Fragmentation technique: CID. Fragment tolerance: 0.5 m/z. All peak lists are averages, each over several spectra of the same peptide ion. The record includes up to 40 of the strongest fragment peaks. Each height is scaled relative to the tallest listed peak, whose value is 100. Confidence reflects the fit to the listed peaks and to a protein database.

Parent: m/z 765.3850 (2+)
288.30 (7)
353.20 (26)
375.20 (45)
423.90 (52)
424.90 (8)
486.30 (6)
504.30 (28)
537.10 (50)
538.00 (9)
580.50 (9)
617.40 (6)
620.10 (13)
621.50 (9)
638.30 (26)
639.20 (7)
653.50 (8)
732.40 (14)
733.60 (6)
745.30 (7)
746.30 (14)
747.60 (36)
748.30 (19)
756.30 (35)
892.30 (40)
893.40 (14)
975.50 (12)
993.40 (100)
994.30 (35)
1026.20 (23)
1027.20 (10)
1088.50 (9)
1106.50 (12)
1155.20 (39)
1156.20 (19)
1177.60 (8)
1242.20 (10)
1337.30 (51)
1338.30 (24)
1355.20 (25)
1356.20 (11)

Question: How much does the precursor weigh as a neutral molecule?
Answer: 1528.755 Da, i.e. (m/z − 1.00728) × 2.

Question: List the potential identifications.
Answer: Q[Gln->pyro-Glu]LQALTC[Carbamidomethyl]DLESLR (99%)

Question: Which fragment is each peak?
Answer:
m/z 288.30: y2
m/z 353.20: b3
m/z 375.20: y3
m/z 423.90: b4
m/z 424.90: b4 isotope
m/z 486.30: y4-H2O
m/z 504.30: y4
m/z 537.10: b5
m/z 538.00: b5 isotope
m/z 580.50: y10-H2O^2+
m/z 617.40: y5
m/z 620.10: b6-H2O
m/z 638.30: b6
m/z 639.20: b6 isotope
m/z 653.50: y11^2+
m/z 732.40: y6
m/z 733.60: y6 isotope
m/z 756.30: parent-H2O^2+
m/z 892.30: y7
m/z 893.40: y7 isotope
m/z 975.50: y8-H2O
m/z 993.40: y8
m/z 994.30: y8 isotope
m/z 1026.20: b9
m/z 1027.20: b9 isotope
m/z 1088.50: y9-H2O
m/z 1106.50: y9
m/z 1155.20: b10
m/z 1156.20: b10 isotope
m/z 1177.60: y10

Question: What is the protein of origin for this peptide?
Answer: Glial fibrillary acidic protein (Gfap, P47819), residues 286 to 298.

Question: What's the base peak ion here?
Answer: The peak at m/z 993.40 is the ion y8, which here means the last 8 residues (TCDLESLR), charge 1+.